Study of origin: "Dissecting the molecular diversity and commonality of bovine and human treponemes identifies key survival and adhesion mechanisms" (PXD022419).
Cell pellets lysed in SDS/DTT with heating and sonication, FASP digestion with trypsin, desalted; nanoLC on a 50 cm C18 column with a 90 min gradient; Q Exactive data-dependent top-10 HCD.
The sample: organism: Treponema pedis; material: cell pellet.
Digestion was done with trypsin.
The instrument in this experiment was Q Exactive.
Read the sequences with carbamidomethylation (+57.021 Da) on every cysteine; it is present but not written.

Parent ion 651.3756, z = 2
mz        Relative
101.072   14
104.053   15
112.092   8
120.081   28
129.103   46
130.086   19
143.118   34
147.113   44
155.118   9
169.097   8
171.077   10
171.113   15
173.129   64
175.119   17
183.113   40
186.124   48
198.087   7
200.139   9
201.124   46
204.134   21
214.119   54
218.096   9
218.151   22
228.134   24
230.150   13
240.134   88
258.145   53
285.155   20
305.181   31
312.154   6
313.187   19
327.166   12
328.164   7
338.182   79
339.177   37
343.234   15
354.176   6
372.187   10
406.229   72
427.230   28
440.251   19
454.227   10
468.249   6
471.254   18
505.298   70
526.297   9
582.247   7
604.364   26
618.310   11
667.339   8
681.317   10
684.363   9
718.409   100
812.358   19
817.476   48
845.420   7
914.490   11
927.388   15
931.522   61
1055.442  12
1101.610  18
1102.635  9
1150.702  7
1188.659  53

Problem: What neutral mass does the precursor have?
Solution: 1300.737 Da, i.e. (m/z − 1.00728) × 2.

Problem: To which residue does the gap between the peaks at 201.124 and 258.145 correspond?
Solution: The gap amounts to 57.021; the matching residue is glycine (G) at residue mass 57.021.

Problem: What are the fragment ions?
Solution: 147.113 = y1; 218.151 = y2; 305.181 = y3; 406.229 = y4; 505.298 = y5; 604.364 = y6; 718.409 = y7; 817.476 = y8; 931.522 = y9; 1188.659 = y12; 201.124 = b2; 258.145 = b3; 129.103 = y1-H2O; 130.086 = y1-NH3; 200.139 = y2-H2O; 914.490 = y9-NH3; 183.113 = b2-H2O; 240.134 = b3-H2O; 468.249 = b5-NH3; 173.129 = a2; 230.150 = a3; 143.118 = internal GL-CO; 171.113 = internal GL; 186.124 = internal NV-CO; 214.119 = internal NV; 228.134 = internal LN; 285.155 = internal GLN; 313.187 = internal VNV; 328.164 = internal NVN; 372.187 = internal SGLN; 427.230 = internal NVNV

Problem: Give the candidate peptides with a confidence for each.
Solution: ISGLNVNVVTSAK 99%

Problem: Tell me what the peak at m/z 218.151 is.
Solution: m/z 218.151 is assigned as y2, that is, the last 2 residues (AK), charge 1+.

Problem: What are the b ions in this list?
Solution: b2 and b3.